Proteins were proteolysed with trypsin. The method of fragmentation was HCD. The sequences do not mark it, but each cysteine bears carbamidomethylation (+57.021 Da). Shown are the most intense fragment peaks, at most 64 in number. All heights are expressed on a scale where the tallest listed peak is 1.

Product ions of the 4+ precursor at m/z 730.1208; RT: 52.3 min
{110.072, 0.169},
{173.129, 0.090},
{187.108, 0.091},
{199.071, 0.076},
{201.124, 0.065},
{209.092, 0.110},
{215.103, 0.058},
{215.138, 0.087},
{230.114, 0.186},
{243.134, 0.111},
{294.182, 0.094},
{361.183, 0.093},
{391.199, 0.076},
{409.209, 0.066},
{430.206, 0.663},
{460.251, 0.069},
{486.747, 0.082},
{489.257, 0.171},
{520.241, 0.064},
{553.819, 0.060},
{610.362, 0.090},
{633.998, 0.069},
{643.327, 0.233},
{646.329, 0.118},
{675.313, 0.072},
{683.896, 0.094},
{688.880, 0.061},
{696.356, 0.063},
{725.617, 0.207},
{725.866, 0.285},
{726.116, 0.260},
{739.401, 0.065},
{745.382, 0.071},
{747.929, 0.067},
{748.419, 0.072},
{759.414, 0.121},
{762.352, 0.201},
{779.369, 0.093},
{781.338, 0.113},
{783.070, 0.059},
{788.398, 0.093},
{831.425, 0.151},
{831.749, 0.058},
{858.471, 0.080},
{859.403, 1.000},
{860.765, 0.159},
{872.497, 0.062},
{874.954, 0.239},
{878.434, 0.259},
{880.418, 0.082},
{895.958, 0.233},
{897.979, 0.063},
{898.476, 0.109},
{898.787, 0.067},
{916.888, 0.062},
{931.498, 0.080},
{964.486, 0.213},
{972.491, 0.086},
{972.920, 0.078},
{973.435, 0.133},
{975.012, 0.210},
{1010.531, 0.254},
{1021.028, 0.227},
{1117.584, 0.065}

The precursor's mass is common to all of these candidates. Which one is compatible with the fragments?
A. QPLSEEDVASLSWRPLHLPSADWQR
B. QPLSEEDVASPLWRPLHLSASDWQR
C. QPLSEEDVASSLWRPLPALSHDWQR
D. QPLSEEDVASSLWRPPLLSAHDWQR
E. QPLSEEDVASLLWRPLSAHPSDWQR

Candidate A: QPLSEEDVASLSWRPLHLPSADWQR.

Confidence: high, 99%
Labelled peaks:
859.40 → y7
430.21 → y7²⁺
725.87 → p-NH3⁴⁺
726.12 → p-NH3⁴⁺ isotope
1010.53 → y17²⁺
874.95 → y14²⁺
895.96 → b16-H2O²⁺
1021.03 → b18-H2O²⁺
964.49 → b17-H2O²⁺
975.01 → y16²⁺
725.62 → p-H2O⁴⁺
762.35 → y6
489.26 → y3
110.07 → Imm-H
831.43 → y13²⁺
781.34 → b7-H2O
209.09 → b2-NH3
788.40 → y20³⁺
187.11 → internal-DV-CO
173.13 → internal-LS-CO
972.49 → y8
486.75 → y8²⁺
931.50 → y15²⁺
675.31 → y5
745.38 → y19³⁺
409.21 → b4-NH3
201.12 → internal-LS
1117.58 → y19²⁺
215.10 → internal-DV